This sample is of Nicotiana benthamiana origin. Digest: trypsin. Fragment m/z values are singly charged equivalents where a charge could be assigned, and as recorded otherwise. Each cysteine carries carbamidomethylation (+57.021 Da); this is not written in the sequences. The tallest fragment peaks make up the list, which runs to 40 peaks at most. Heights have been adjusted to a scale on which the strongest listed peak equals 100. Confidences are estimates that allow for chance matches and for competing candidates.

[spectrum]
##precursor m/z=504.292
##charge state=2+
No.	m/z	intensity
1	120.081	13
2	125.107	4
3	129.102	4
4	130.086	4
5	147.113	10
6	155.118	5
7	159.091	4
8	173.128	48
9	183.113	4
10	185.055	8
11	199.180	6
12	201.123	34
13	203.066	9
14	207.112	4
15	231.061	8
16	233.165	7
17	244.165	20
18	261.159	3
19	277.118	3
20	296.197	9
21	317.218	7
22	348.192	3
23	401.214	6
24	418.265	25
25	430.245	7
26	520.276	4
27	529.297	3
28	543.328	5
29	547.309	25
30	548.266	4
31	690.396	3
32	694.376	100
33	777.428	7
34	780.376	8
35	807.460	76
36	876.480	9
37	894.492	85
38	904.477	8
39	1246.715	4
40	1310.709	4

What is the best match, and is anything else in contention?
  LSIFETGIK (very high, 99%)

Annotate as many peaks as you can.
147.113 [y(1) +K] | 317.218 [y(3) +GI] | 418.265 [y(4) +T] | 547.309 [y(5) +E] | 694.376 [y(6) +F] | 807.460 [y(7) +I] | 894.492 [y(8) +S] | 201.123 [b(2) +LS] | 129.102 [y(1)-H2O] | 130.086 [y(1)-NH3] | 529.297 [y(5)-H2O] | 876.480 [y(8)-H2O] | 183.113 [b(2)-H2O] | 296.197 [b(3)-H2O] | 173.128 [a(2)] | 233.165 [IF-CO internal] | 261.159 [IF internal] | 277.118 [FE internal] | 348.192 [SIF internal] | 120.081 [immonium F]

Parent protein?
ATP synthase subunit beta, chloroplastic (atpB, Q3C1J5, Nicotiana sylvestris), residues 146 to 154.

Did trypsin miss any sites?
There are none.

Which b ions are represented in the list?
b2.

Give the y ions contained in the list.
y1, y3, y4, y5, y6, y7 and y8.